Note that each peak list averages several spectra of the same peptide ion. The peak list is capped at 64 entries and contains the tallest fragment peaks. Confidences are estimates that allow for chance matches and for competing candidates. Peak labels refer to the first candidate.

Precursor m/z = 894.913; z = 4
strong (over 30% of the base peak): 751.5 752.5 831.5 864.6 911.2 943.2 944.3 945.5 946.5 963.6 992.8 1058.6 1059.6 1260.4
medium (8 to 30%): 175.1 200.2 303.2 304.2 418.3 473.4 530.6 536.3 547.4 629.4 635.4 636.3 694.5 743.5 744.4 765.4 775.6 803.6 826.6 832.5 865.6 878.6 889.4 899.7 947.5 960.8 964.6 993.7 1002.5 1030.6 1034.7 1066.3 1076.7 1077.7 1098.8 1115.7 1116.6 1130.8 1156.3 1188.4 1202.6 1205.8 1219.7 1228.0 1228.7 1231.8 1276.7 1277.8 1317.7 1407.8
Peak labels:
303.2 y2
418.3 y3
547.4 y4
694.5 y5
751.5 y6
864.6 y7
963.6 y8
1076.7 y9
1205.8 y10
1276.7 y11
1407.8 y12
899.7 y15^2
943.2 y16^2
629.4 y16^3
992.8 y17^2
1066.3 y18^2
1130.8 y19^2
1188.4 y20^2
1231.8 y21^2
1260.4 y22^2
635.4 b5
831.5 b7
945.5 b8
473.4 b8^2
1058.6 b9
1115.7 b10
1202.6 b11
1317.7 b12
1059.6 y9-NH3
175.1 a2
1030.6 a9
752.5 y6 M+1
832.5 b7 M+1
865.6 y7 M+1
946.5 b8 M+1
964.6 y8 M+1
1077.7 y9 M+1
1116.6 b10 M+1
1277.8 y11 M+1
Peptide candidates:
- SDFREPVNIGSDEM[Oxidation]VSM[Oxidation]NEMAEIVLGFEDRK, 60%
- SDFREPVNIGSDEM[Oxidation]VSMNEM[Oxidation]AEIVLGFEDRK, 35%

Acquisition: Organism of origin: Zea mays. The fragmentation method was HCD. Fragment tolerance: 0.5 m/z.